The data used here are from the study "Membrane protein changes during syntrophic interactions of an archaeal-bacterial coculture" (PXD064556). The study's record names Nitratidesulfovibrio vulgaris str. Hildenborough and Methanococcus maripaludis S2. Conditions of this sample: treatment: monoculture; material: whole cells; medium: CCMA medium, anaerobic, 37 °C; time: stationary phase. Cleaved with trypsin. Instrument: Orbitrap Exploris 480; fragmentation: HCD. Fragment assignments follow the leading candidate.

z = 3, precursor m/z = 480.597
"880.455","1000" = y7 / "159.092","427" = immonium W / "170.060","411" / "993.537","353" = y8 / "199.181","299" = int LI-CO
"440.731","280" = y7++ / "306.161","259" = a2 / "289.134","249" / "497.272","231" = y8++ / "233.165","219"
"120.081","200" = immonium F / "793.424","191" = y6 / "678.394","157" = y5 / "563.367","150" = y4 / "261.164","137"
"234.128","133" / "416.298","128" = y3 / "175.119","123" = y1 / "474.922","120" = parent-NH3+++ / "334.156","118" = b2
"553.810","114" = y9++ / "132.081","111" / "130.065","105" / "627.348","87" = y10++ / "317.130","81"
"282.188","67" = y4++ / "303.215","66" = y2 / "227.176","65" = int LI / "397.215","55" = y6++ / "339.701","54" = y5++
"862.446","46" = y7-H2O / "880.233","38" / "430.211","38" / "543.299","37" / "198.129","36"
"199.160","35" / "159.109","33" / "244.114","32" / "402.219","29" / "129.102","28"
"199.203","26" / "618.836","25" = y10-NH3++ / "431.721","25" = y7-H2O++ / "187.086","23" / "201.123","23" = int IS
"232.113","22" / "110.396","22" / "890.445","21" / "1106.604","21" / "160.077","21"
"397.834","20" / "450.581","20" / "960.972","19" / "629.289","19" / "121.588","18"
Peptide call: WFLISDDFLKR
Est. probability: 0.99
Formula: C70H102N16O17; Calculated monoisotopic mass: 1438.7609 Da; Matched intensity: 70%; Cleavages seen: 10 of 10; Protein match: GH3 auxin-responsive promoter (MMP0458, Q6M015); Residues whose order the peaks leave open: none